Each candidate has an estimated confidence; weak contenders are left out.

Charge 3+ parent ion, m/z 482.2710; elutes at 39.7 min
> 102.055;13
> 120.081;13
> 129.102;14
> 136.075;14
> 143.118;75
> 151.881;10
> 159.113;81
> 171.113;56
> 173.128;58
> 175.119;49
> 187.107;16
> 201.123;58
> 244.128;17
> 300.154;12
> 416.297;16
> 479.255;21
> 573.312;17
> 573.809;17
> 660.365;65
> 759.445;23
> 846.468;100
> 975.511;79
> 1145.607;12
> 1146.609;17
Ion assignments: 175.119: y1 | 416.297: y3 | 660.365: y5 | 846.468: y7 | 975.511: y8 | 1145.607: y10 | 573.312: y10 2+ | 201.123: b2 | 479.255: y8-H2O 2+ | 173.128: a2 | 143.118: GL-CO internal | 159.113: SV-CO internal | 171.113: GL internal | 187.107: SV internal | 244.128: SVG internal | 300.154: GLE internal | 102.055: Imm-E | 573.809: y10 2+ isotope | 1146.609: y10 isotope
Putative peptide: LSVGLESVEDLKR
Confidence: 99%
Modified residues: none
Elemental formula: C62H109N17O22
Explained intensity: 91%
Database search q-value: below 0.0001
Measured neutral mass: 1443.791 Da
Order taken from the database: L1-S2, G4-L5, S7-V8, E9-D10, L11-K12

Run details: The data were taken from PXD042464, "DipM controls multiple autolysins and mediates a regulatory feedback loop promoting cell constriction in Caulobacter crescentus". The sample under study is from Caulobacter vibrioides. Sample conditions: strain: NA1000 derivative; material: cells; extract: anti-FLAG co-immunoprecipitation after formaldehyde crosslinking. Enzymatic digestion was performed using trypsin. Peptides were fragmented with HCD and the spectra were recorded on Q Exactive Plus.